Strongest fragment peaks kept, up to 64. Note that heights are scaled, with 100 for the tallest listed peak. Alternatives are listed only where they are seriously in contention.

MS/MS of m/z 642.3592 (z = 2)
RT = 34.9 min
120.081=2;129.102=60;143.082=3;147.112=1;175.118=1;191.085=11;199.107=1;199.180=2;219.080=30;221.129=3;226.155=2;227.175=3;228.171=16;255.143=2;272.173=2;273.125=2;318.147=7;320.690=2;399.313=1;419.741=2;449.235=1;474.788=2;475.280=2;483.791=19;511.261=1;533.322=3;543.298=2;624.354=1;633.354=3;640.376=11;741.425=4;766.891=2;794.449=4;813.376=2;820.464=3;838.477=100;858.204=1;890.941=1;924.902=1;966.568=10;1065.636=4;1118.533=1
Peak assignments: 838.477 [y8]; 219.080 [b2]; 483.791 [y9^2+]; 228.171 [VK internal]; 640.376 [y6]; 191.085 [a2]; 966.568 [y9]; 318.147 [b3]; 741.425 [y7]; 1065.636 [y10]; 633.354 [p-18^2+]; 533.322 [y10^2+]; 820.464 [y8-18]; 543.298 [b5]; 475.280 [y9-17^2+]; 255.143 [y2-17]; 419.741 [y8^2+]; 474.788 [y9-18^2+]; 226.155 [KP internal]; 272.173 [y2]; 320.690 [y6^2+]; 199.107 [PT internal]; 175.118 [y1]
Putative peptide: SMVKPTPGLTPR
Probability correct: 99%
Other candidates: none close
Elemental formula: C56H98N16O16S | Calculated mass: 1282.7067 Da | Precursor mass error: -2.3 ppm | Bond coverage: 7 of 11 | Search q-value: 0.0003 | From protein: Borealin (CDCA8, Q53HL2) | Organism: Homo sapiens | Cleavage: one end was not made by the enzyme | Residues the ladder does not order: S1-M2, P7-T10

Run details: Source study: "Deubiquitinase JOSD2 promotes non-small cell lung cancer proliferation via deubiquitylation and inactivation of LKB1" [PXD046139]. Species: Homo sapiens. Sample details: material: cell lysate affinity pull-down. Digest: trypsin. Instrument: Q Exactive Plus (fragmentation by HCD).